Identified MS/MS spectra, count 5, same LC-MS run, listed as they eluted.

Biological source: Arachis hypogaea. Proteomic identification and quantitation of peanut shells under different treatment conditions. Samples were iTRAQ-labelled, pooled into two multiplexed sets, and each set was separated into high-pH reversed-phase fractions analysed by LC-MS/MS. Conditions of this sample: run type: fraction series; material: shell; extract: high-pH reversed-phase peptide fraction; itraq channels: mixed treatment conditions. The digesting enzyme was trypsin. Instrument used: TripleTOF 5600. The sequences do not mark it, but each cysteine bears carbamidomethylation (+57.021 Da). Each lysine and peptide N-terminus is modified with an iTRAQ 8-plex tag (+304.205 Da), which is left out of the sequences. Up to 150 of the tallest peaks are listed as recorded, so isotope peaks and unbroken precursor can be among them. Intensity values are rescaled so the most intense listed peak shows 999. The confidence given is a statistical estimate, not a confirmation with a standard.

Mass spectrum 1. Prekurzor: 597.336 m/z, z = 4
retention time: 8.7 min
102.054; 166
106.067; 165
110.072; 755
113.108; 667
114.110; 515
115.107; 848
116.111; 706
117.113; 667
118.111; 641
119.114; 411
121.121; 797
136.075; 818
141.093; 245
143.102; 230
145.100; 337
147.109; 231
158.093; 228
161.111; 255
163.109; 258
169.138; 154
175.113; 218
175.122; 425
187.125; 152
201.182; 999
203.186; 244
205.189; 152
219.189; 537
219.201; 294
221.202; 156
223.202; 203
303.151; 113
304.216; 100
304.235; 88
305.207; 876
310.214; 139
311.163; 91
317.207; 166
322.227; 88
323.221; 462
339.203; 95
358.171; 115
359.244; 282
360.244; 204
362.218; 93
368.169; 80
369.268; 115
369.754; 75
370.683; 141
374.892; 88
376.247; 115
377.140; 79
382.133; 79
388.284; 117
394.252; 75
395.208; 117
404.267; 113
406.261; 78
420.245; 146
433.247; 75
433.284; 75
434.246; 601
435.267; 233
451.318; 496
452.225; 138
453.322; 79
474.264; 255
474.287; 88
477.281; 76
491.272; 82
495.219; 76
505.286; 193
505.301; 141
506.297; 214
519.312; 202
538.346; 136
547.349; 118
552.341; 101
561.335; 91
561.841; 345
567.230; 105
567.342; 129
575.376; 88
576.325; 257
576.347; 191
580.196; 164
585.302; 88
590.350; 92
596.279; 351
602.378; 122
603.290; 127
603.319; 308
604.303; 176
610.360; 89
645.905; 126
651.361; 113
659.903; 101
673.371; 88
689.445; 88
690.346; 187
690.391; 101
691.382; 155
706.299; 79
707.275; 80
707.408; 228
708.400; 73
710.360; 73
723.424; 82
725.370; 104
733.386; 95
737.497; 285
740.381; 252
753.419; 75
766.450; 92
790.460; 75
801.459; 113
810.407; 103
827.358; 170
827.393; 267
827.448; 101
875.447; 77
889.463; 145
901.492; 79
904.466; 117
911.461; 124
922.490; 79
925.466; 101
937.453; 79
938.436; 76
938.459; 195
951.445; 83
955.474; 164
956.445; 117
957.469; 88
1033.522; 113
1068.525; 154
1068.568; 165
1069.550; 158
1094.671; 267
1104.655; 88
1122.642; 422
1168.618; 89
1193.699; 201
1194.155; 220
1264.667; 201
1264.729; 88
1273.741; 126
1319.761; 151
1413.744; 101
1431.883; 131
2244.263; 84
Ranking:
1. EAANKPVLQSHEDLAR	high
Mods: only the fixed ones | Formula: C89[13C]14H172N30[15N]2O32 | Calculated monoisotopic mass: 2385.3226 Da
Peak annotations:
reporter: 115.107
reporter: 121.121
imm H: 110.072
reporter: 116.111
reporter: 113.108
reporter: 117.113
reporter: 118.111
reporter: 114.110
y_1: 175.122
reporter: 119.114
b_5(2+): 561.841
y_5: 603.319
y_3: 359.244
y_7: 827.393
b_3: 576.325
y_4: 474.264
y_6: 740.381
y_1-17: 158.093
y_11: 1264.667
b_2: 505.286
imm E: 102.054
y_8: 955.474
y_9: 1068.525
y_6(2+): 370.683
internal PVL: 310.214
b_8: 1431.883
b_7(2+): 659.903
b_6(2+): 610.360
b_5-18: 1104.655
y_5-18: 585.302
y_8-18: 937.453
a_1: 406.261
internal HEDL: 495.219
y_8-17: 938.436

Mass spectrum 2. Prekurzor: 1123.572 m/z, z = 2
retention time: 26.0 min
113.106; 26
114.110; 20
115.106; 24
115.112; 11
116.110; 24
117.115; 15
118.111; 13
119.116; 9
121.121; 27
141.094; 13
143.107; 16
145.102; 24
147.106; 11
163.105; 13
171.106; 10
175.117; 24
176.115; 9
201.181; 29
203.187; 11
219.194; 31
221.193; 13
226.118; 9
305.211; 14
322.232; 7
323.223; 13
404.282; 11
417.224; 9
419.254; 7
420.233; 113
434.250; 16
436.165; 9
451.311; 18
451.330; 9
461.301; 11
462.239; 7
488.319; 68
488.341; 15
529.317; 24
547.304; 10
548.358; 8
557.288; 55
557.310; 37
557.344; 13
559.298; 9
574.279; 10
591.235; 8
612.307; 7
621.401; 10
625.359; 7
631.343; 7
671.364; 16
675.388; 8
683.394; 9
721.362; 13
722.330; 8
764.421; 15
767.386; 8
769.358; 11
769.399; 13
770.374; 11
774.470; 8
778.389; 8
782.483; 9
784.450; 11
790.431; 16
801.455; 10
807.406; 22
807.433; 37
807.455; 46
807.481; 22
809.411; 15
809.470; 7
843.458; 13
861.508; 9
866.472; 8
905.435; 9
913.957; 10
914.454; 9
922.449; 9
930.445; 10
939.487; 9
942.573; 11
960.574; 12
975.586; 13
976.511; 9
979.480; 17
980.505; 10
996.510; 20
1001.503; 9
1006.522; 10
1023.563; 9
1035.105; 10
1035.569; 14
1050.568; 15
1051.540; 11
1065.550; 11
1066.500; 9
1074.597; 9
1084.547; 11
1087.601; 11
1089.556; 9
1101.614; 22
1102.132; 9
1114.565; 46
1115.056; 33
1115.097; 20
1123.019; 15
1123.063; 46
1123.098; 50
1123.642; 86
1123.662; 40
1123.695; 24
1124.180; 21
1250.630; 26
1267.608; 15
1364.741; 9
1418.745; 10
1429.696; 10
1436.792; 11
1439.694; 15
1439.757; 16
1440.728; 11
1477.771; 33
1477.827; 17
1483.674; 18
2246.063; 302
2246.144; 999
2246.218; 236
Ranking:
1. DHPDNLSLAGDGFDTVIR	fairly high
Mods: only the fixed ones | Formula: C90[13C]7H152N27[15N]O33 | Calculated monoisotopic mass: 2245.1282 Da
Peak annotations:
b_1: 420.233
y_4: 488.319
b_2: 557.288
precursor-18(2+): 1114.565
y_7: 807.433
y_14: 1477.771
reporter: 121.121
y_12: 1250.630
reporter: 113.106
reporter: 115.106
reporter: 116.110
y_1: 175.117
reporter: 114.110
b_6: 996.510
y_9: 979.480
reporter: 117.115
b_11: 1439.694
tag ion: 305.211
reporter: 118.111
reporter: 115.112
b_15(2+): 930.445
y_17(2+): 913.957
reporter: 119.116
y_17(2+) iso1: 914.454
b_7-17: 1066.500
y_8: 922.449
y_8-17: 905.435

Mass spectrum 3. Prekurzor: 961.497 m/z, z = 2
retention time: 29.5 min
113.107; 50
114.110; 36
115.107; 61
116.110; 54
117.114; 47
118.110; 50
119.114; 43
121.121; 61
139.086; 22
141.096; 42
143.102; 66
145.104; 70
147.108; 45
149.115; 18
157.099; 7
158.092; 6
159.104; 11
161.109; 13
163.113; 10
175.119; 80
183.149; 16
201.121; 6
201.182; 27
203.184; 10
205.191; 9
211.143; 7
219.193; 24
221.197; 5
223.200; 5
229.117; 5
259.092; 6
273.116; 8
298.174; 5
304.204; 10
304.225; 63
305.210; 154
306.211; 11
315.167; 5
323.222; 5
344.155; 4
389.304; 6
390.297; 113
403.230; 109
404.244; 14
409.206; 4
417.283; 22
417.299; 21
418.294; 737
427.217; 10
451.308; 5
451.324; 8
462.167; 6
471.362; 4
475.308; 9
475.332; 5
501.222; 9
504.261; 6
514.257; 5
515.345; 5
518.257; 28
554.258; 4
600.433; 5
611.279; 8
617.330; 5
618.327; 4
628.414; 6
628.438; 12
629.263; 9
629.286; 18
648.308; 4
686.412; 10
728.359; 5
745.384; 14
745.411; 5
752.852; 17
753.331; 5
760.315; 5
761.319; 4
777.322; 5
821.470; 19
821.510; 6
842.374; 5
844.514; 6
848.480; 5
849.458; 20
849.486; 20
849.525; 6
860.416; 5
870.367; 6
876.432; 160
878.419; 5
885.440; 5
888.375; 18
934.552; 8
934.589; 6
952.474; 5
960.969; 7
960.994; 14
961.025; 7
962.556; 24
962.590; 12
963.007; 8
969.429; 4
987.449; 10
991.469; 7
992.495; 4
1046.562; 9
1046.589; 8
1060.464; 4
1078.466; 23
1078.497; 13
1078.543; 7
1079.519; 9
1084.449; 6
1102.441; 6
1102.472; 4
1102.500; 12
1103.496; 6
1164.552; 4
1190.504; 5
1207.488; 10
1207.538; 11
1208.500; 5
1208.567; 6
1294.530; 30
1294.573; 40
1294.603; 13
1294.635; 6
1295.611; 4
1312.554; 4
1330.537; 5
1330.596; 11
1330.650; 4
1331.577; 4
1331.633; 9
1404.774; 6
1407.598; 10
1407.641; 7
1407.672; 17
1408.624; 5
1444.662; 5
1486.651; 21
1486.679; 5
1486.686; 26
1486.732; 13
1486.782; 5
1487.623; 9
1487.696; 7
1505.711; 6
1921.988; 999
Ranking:
1. IPLSESDMQVDLDR	high
Mods: only the fixed ones | Formula: C74[13C]7H136N21[15N]O29S | Calculated monoisotopic mass: 1920.9769 Da
Peak annotations:
precursor: 1921.988
b_1: 418.294
y_7: 876.432
a_1: 390.297
y_3: 403.230
y_1: 175.119
reporter: 121.121
reporter: 115.107
reporter: 116.110
reporter: 118.110
reporter: 113.107
reporter: 117.114
reporter: 119.114
y_11: 1294.573
reporter: 114.110
y_4: 518.257
y_13-18: 1486.686
y_13(2+): 752.852
internal PL-28: 183.149
y_6: 745.384
y_9: 1078.497
b_3: 628.438
y_10: 1207.538
internal PLSE: 427.217
y_4-17: 501.222
b_7: 1046.562
y_2-17: 273.116
y_8: 991.469
internal PL: 211.143
y_12: 1407.641
internal SDMQ: 462.167
y_1-17: 158.092
b_5: 844.514
b_2: 515.345
precursor-18(2+): 952.474
y_6-17: 728.359
y_10-17: 1190.504
a_3: 600.433
internal PLS: 298.174
internal DL: 229.117
y_5: 617.330
y_9-18: 1060.464

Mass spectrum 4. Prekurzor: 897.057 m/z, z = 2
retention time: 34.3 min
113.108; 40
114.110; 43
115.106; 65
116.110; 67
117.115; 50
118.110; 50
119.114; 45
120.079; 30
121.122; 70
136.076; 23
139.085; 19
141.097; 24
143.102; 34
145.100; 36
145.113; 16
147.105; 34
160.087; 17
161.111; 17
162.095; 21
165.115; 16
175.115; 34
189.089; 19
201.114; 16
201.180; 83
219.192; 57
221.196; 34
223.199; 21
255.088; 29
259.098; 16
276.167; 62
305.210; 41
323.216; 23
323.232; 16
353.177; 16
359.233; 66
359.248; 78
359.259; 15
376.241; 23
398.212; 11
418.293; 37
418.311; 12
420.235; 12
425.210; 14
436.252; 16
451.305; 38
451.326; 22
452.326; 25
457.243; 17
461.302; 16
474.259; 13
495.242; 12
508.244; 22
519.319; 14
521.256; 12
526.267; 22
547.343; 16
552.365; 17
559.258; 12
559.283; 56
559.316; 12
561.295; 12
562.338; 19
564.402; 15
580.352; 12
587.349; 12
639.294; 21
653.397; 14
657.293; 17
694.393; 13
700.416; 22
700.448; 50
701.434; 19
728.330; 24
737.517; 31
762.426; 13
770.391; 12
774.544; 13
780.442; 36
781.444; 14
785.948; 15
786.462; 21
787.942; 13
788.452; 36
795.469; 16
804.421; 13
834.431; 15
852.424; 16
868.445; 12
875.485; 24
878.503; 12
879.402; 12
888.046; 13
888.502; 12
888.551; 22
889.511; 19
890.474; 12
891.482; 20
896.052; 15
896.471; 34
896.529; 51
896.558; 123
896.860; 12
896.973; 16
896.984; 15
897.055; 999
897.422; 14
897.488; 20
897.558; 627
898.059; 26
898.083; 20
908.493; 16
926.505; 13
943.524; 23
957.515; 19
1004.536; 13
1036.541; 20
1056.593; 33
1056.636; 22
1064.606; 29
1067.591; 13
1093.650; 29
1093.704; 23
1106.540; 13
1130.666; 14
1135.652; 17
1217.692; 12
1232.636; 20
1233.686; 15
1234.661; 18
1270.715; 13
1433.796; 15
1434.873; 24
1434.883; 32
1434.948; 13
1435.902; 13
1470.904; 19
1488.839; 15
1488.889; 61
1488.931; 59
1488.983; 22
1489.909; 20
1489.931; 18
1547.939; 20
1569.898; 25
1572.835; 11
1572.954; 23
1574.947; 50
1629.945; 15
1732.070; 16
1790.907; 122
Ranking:
1. KLQDLLDIAR	fairly high
Mods: only the fixed ones | Formula: C66[13C]14H141N21[15N]2O22 | Calculated monoisotopic mass: 1792.1032 Da
Peak annotations:
precursor(2+): 897.055
precursor(2+) iso1: 897.558
y_3: 359.248
reporter: 121.122
reporter: 116.110
reporter: 115.106
reporter: 117.115
y_6: 700.448
reporter: 118.110
reporter: 119.114
reporter: 114.110
reporter: 113.108
y_9: 1056.593
b_1: 737.517
precursor(2+) iso2: 898.059
b_7: 1434.873
y_8: 943.524
b_4: 1093.704
precursor-17(2+): 888.551
b_8: 1547.939
y_4-17: 457.243
precursor-18(2+): 888.046
y_4: 474.259
y_8-17: 926.505
y_5: 587.349

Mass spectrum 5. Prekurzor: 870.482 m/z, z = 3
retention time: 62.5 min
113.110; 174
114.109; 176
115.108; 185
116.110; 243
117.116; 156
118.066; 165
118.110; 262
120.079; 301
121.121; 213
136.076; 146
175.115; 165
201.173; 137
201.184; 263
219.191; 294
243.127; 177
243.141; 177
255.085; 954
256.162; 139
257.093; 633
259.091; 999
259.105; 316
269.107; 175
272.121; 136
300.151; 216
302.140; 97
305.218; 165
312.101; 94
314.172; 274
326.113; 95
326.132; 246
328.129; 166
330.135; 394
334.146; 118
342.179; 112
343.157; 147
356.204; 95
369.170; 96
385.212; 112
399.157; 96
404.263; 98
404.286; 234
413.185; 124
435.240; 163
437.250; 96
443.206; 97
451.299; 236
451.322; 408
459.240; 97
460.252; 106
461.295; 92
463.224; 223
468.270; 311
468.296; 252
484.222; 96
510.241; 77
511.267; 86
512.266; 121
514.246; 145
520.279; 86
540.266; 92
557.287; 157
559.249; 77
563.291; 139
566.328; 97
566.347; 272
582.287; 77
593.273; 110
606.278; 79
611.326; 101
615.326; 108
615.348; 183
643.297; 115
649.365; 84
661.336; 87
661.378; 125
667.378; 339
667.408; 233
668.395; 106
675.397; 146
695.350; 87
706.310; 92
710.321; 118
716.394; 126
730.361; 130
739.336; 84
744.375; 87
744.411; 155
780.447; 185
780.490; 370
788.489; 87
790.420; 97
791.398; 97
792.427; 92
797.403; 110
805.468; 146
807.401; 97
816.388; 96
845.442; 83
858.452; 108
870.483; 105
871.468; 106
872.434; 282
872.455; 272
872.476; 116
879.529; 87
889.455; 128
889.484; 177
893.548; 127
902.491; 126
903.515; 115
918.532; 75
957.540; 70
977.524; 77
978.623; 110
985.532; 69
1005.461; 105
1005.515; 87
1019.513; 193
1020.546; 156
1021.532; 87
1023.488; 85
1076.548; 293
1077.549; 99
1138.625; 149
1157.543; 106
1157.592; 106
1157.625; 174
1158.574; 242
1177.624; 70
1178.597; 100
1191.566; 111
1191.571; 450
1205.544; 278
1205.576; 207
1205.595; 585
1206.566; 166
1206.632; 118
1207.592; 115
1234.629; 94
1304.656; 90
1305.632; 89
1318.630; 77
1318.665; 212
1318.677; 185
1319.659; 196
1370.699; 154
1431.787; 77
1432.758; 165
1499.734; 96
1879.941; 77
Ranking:
1. YFEQFGEILEAVVITDK	high
Mods: only the fixed ones | Formula: C108[13C]14H189N25[15N]2O35 | Calculated monoisotopic mass: 2608.4250 Da | Organism: Arachis hypogaea
Peak annotations:
y_1: 451.322
y_4: 780.490
b_1: 468.270
b_6: 1076.548
y_2: 566.347
b_4: 872.455
reporter: 118.110
reporter: 116.110
y_3: 667.408
reporter: 121.121
b_8: 1318.665
b_7: 1205.576
b_8 iso1: 1319.659
b_5: 1019.513
reporter: 115.108
b_2: 615.348
reporter: 114.109
reporter: 113.110
reporter: 117.116
imm Y: 136.076
a_3: 716.394
y_6: 978.623
precursor(3+): 870.483
b_6 iso1: 1077.549